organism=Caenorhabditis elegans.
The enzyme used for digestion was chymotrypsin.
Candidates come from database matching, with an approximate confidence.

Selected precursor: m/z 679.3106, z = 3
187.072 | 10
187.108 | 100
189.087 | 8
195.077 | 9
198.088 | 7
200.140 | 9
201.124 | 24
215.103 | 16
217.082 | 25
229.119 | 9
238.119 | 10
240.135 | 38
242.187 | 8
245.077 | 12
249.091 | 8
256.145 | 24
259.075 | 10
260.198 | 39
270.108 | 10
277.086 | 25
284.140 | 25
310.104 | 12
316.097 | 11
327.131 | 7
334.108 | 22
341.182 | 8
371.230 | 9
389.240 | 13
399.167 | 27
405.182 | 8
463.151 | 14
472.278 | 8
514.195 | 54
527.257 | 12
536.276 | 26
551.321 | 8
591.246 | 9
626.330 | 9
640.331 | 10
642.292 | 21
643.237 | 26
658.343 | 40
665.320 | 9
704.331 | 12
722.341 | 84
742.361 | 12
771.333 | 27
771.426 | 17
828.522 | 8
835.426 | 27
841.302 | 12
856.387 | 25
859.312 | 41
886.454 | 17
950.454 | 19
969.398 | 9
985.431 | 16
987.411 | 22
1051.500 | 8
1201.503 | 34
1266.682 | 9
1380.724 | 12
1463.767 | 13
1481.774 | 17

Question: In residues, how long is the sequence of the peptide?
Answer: It has 17 residues.

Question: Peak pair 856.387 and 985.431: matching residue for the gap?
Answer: Spacing 129.044 -> glutamate (E), residue mass 129.043.

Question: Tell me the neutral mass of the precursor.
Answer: By the relation M = (m/z − 1.00728) × 3, M is 2034.910 Da.

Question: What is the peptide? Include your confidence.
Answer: DVKPWDDETDLGEM[Oxidation]EKL
Certainty: 99%
Runners-up: -

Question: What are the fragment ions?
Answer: a2 187.108 | b2 215.103 | y2-H2O 242.187 | y2 260.198 | int GEM[Oxidation]-H2O 316.097 | int GEM[Oxidation] 334.108 | y3-H2O 371.230 | y3 389.240 | int PWD 399.167 | int M[Oxidation]EK 405.182 | int GEM[Oxidation]E 463.151 | y4-CH4SO 472.278 | int PWDD 514.195 | y4 536.276 | b5 626.330 | int PWDDE 643.237 | y6-CH4SO 658.343 | y5 665.320 | y6-H2O 704.331 | y6 722.341 | y7-CH4SO 771.426 | y7 835.426 | b7 856.387 | y8-CH4SO 886.454 | y8 950.454 | b8 985.431 | y9 1051.500 | b10 1201.503

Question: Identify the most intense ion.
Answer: m/z: 187.108 | Ion: a2 | Description: the first 2 residues (DV), charge 1+, minus CO

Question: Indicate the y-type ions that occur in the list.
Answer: y2, y3, y4, y5, y6, y7, y8 and y9.

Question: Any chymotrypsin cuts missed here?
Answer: Missed sites: 2, after W5 and L11.